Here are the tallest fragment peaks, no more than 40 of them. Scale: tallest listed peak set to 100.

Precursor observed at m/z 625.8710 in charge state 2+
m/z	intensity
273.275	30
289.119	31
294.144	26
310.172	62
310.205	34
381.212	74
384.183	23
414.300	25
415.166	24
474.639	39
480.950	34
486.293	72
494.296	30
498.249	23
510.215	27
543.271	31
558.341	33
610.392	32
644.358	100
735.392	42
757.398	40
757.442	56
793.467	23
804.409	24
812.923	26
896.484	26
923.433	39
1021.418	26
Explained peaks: 486.293: y(4), 644.358: y(6) +SA, 757.442: y(7) +L, 310.172: b(3) +[Gln->pyro-Glu]-QVV, 381.212: b(4) +A, 494.296: b(5) +L
Shortlist:
  [Gln->pyro-Glu]-QVVALLSAPLEK, probability 90%
Mods: cyclisation to pyroglutamate on the N-terminus; Elemental formula: C58H99N13O17; Calculated mass: 1249.7282 Da; Precursor mass error: -0.6 ppm; Backbone bonds with an ion: 5 of 11; Neutral mass: 1249.727 Da

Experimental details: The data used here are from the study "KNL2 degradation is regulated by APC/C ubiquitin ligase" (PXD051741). Species of origin: Arabidopsis thaliana. The sample: extract: IgG bead affinity purification, in-gel tryptic digest. The sample was digested using trypsin. What were the spectra measured on? maXis.